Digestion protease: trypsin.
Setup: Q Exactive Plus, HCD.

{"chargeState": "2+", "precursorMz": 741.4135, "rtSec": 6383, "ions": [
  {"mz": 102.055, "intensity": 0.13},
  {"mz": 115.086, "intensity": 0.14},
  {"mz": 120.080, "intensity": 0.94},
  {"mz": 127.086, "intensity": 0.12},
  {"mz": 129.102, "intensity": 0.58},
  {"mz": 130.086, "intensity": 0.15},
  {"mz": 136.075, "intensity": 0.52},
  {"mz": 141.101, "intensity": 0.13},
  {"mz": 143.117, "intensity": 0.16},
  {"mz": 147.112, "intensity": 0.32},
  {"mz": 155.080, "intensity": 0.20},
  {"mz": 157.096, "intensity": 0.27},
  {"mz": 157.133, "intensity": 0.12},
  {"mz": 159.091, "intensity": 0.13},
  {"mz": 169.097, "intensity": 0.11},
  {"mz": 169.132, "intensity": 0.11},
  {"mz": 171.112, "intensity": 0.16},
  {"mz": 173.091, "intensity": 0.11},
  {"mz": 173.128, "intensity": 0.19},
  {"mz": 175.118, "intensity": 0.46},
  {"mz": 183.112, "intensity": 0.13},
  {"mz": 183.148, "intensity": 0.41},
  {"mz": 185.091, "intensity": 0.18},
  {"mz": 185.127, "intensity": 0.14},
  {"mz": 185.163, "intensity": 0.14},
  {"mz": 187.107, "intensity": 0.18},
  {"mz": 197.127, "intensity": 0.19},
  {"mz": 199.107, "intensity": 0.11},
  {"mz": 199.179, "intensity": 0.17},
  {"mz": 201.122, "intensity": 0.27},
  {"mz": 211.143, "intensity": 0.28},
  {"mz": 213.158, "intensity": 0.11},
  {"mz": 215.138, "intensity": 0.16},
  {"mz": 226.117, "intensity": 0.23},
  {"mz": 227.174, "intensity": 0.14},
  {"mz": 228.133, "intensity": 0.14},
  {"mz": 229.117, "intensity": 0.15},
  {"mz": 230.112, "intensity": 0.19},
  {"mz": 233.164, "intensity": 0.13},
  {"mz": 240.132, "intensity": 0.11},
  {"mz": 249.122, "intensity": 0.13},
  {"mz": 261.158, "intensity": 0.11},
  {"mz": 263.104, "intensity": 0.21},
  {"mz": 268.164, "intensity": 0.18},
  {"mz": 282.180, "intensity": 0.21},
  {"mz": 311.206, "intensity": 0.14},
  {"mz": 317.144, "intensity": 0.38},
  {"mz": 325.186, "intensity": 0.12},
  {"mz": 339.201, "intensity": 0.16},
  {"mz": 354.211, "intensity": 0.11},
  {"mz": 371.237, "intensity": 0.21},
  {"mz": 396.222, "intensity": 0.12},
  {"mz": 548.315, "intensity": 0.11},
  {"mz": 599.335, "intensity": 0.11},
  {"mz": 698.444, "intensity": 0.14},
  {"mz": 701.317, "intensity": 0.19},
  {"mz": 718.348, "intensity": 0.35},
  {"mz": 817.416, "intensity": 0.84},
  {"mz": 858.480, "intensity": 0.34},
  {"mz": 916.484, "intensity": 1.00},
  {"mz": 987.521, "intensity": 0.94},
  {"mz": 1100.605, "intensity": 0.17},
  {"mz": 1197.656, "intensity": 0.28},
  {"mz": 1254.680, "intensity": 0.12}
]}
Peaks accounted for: 102.055 -> imm E; 129.102 -> a2; 157.096 -> b2; 159.091 -> imm W; 175.118 -> y1; 226.117 -> int(AGP); 228.133 -> b3; 268.164 -> int(GPL); 282.180 -> int(PLA); 339.201 -> int(AGPL); 354.211 -> y3-NH3; 371.237 -> y3; 548.315 -> b7-H2O; 599.335 -> y10²⁺; 701.317 -> y5-NH3; 718.348 -> y5; 817.416 -> y6; 916.484 -> y7; 987.521 -> y8; 1100.605 -> y9; 1197.656 -> y10; 1254.680 -> y11
Shortlist:
1) VGAGPLAVVW(+31.99)EPVR, probability 0.90
PTMs: dioxidation on W10 | Chemical formula: C68H108N18O19 | Explained intensity: 45% | Bonds covered: 10 of 13